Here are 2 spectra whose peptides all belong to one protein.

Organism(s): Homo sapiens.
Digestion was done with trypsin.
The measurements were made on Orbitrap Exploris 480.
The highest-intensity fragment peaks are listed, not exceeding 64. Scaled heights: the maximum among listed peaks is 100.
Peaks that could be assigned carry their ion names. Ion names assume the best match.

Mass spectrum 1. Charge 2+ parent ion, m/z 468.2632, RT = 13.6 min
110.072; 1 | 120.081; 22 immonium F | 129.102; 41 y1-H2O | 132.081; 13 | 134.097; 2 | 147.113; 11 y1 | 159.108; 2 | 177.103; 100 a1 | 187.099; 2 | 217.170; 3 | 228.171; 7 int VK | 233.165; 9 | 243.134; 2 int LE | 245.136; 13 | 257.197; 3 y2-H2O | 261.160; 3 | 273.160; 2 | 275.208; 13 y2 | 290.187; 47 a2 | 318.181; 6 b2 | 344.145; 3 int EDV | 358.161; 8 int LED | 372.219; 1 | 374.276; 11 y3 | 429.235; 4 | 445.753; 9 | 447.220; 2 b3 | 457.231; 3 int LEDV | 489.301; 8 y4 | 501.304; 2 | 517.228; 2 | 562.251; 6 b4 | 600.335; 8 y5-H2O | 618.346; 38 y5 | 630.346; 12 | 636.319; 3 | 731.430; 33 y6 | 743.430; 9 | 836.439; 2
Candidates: {"[Carbamidomethyl]-FLEDVKK": "85%"}

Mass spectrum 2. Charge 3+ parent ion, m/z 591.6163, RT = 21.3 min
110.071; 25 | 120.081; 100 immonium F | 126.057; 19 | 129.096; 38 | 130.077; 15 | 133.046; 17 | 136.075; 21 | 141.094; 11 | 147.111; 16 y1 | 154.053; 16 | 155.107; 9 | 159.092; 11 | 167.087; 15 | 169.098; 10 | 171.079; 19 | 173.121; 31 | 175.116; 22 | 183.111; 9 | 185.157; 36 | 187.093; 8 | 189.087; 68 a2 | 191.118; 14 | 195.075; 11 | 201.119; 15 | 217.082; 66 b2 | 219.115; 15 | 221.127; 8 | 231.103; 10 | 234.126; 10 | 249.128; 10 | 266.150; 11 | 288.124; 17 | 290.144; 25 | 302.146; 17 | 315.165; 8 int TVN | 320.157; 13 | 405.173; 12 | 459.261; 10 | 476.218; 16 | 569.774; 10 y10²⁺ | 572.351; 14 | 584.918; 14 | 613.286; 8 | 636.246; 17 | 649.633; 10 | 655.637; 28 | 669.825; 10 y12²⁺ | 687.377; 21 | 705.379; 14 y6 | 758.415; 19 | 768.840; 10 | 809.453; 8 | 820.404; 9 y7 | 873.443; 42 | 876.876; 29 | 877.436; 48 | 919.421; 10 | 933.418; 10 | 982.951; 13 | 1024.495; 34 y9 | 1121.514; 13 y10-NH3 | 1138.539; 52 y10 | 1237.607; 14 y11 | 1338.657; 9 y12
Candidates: {"SEAFTVNFGDTEEAKK": "99%"}

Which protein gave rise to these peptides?
Alpha-1-antitrypsin (SERPINA1, P01009).

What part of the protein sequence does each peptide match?
FLEDVKK (154-160), SEAFTVNFGDTEEAKK (164-179).

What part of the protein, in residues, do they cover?
Of 418 residues, they cover 23 (6%).